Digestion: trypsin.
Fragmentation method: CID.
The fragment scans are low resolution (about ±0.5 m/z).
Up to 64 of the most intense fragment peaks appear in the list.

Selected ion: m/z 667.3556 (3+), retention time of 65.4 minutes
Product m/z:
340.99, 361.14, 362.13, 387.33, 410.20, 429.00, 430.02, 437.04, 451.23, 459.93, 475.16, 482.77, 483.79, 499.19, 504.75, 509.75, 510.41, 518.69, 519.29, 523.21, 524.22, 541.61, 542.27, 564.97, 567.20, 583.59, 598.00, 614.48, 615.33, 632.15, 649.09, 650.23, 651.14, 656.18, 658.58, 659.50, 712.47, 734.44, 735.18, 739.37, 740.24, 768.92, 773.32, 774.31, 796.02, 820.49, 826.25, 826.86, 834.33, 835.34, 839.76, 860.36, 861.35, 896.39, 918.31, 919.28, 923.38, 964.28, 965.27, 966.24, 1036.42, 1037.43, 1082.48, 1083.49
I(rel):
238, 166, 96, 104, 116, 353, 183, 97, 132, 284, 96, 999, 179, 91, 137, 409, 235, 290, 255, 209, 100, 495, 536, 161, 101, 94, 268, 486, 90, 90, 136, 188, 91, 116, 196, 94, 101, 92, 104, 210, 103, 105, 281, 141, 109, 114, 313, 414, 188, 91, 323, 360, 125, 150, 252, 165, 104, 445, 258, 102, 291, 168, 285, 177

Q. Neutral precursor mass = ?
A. Using (m/z − 1.00728) × 3, the mass is 1999.045 Da.

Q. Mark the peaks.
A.
* 410.20 = b7^2
* 541.61 = y10^2
* 564.97 = b10^2
* 614.48 = b11^2
* 656.18 = b6
* 773.32 = y7
* 774.31 = y7 iso1
* 826.25 = b15-H2O^2
* 860.36 = y15^2
* 918.31 = b8
* 919.28 = b8 iso1
* 1082.48 = y10
* 1083.49 = y10 iso1

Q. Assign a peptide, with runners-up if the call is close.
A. GHSLFNYVPLVPSEEIAK (confident)

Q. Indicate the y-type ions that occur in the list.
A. y7, y10 and y15.

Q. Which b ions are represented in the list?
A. b6, b7, b8, b10 and b11.

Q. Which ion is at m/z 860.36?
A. The m/z 860.36 peak is y15^2, meaning the last 15 residues (LFNYVPLVPSEEIAK), charge 2+.

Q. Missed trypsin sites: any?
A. None present.